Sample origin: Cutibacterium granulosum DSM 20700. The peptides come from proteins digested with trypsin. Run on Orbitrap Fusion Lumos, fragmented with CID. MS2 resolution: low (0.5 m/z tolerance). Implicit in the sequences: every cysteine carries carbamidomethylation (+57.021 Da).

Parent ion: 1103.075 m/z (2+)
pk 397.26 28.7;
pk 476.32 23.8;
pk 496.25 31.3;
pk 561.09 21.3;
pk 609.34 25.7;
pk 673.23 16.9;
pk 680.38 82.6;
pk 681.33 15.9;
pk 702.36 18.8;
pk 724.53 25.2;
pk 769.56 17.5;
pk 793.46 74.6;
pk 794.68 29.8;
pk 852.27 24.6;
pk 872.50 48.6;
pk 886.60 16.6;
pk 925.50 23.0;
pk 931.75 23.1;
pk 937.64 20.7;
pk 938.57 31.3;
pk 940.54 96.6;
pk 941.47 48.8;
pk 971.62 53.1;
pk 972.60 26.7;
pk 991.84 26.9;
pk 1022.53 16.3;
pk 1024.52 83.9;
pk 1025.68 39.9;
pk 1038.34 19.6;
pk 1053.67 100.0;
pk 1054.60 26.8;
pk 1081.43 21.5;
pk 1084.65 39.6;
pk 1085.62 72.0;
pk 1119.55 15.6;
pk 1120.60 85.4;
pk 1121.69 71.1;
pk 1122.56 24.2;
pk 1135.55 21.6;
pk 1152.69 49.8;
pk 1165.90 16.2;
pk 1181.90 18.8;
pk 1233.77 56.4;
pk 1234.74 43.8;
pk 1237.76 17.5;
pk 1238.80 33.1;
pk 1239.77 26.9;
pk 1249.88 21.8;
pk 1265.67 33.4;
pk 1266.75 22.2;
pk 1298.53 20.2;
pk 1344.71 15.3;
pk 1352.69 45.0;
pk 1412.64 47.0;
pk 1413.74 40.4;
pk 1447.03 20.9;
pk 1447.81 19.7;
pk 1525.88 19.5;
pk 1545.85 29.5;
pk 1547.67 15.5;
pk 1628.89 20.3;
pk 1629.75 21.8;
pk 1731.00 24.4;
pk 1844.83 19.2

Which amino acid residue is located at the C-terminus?
K, that is, lysine.

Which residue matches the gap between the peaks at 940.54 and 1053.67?
The peaks are 113.13 apart, matching leucine or isoleucine (L/I) with residue mass 113.08.

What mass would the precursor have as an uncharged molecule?
Applying (m/z − 1.00728) × 2 yields 2204.135 Da.

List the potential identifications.
(pyro)-QADVVLALFLQGDQFTDTIK
Assignment confidence: firm, 99%

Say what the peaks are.
397.26 is b4, 476.32 is y4, 496.25 is b5, 609.34 is b6, 680.38 is b7, 681.33 is b7 M+1, 724.53 is y6, 793.46 is b8, 940.54 is b9, 941.47 is b9 M+1, 1024.52 is y9, 1025.68 is y9 M+1, 1053.67 is b10, 1054.60 is b10 M+1, 1135.55 is y10-NH3, 1152.69 is y10, 1238.80 is b12, 1239.77 is b12 M+1, 1265.67 is y11, 1266.75 is y11 M+1, 1412.64 is y12, 1413.74 is y12 M+1, 1525.88 is y13, 1628.89 is b15, 1629.75 is b15 M+1, 1844.83 is b17

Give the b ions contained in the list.
b4, b5, b6, b7, b8, b9, b10, b12, b15 and b17.

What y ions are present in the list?
y4, y6, y9, y10, y11, y12 and y13.

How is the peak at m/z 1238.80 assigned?
m/z 1238.80 represents b12, namely the first 12 residues (QADVVLALFLQG), charge 1+.